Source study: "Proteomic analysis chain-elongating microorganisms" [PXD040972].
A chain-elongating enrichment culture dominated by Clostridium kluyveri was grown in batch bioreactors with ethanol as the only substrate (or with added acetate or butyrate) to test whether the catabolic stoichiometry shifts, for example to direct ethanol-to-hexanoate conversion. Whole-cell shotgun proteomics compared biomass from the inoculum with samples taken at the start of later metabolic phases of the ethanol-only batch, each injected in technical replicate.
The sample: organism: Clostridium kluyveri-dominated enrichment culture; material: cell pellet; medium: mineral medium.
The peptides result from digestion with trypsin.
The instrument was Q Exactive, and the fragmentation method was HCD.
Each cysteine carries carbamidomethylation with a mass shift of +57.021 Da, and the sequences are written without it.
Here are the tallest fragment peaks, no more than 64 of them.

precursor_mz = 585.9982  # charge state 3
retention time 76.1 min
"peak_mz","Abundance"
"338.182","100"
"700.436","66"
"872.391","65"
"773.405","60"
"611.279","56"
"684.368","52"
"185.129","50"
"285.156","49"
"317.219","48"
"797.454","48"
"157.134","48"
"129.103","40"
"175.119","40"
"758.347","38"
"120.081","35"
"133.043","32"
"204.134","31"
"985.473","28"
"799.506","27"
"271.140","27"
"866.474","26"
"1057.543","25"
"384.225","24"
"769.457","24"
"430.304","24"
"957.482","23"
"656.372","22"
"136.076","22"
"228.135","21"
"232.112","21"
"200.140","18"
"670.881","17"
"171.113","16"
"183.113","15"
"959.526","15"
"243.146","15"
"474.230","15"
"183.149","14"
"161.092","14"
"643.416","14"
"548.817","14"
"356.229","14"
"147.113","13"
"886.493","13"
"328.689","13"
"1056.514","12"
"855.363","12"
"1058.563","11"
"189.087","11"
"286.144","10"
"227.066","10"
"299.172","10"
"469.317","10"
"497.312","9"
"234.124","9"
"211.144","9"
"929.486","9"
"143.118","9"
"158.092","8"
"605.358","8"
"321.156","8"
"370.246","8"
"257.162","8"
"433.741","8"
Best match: TSERPIICVGGGVILGK (almost certain, 99%)
Mods: only the fixed ones
Calculated mass: 1754.9713 Da
Mass error: +0.8 ppm
Share of listed intensity explained: 36%
Backbone bonds with an ion: 12 of 16
Annotated peaks:
* 147.113 = y1+
* 204.134 = y2+
* 317.219 = y3+
* 430.304 = y4+
* 643.416 = y7+
* 700.436 = y8+
* 799.506 = y9+
* 959.526 = y10+
* 189.087 = b2+
* 474.230 = b4+
* 286.144 = b5++
* 684.368 = b6+
* 797.454 = b7+
* 957.482 = b8+
* 129.103 = y1-H2O+
* 161.092 = a2+
* 656.372 = a6+
* 769.457 = a7+
* 929.486 = a8+
* 271.140 = int(VGGG)
* 133.043 = Imm-C(cam)